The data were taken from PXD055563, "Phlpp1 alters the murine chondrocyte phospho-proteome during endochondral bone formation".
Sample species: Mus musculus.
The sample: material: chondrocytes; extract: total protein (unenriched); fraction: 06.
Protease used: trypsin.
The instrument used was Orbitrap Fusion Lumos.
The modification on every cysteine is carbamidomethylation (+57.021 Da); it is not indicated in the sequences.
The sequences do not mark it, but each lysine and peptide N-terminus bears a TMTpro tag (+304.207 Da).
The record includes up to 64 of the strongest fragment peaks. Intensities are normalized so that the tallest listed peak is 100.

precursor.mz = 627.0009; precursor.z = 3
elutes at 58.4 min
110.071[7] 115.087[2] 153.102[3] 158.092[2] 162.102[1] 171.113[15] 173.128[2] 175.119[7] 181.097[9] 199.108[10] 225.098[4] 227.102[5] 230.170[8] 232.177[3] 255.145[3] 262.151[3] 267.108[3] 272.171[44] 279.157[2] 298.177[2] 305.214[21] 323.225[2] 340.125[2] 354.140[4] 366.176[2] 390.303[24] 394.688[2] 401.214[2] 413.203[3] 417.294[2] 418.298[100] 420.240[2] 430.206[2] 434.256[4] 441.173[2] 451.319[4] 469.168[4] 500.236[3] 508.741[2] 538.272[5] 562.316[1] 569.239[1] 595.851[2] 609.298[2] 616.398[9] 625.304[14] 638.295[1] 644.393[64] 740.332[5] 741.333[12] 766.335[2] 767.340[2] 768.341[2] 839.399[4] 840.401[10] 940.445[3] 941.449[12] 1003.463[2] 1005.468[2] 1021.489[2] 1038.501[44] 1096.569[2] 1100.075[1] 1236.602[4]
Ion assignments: 110.07 (Imm-H), 158.09 (y1-NH3), 171.11 (int PT-CO), 175.12 (y1), 181.10 (int PT-H2O), 199.11 (int PT), 225.10 (int SH), 227.10 (int PE), 255.15 (y2-NH3), 267.11 (int HE), 272.17 (y2), 298.18 (int PTV), 305.21 (tag ion), 340.13 (int DSH), 354.14 (int SHE), 390.30 (a1), 401.21 (y3), 413.20 (int PTVD), 418.30 (b1), 469.17 (int DSHE), 500.24 (int PTVDS), 538.27 (y4), 609.30 (y11-H2O^2), 616.40 (a3), 625.30 (y5), 644.39 (b3), 740.33 (y6), 839.40 (y7), 940.45 (y8)
Rank 1: IPEPTPTVDSHEPR (prob. 99%)
Modified residues: only the fixed ones
Formula: C76[13C]7H132N20[15N]2O27
Calculated monoisotopic mass: 1877.9808 Da
Precursor error: +0.0 ppm
Share of listed intensity explained: 72%
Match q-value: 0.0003
Protein: Jupiter microtubule associated homolog 2 (Jpt2, Q6PGH2)
Location: 153-166
Organism: Mus musculus
Order not fixed by the main ion series: P2-E3, P4-P6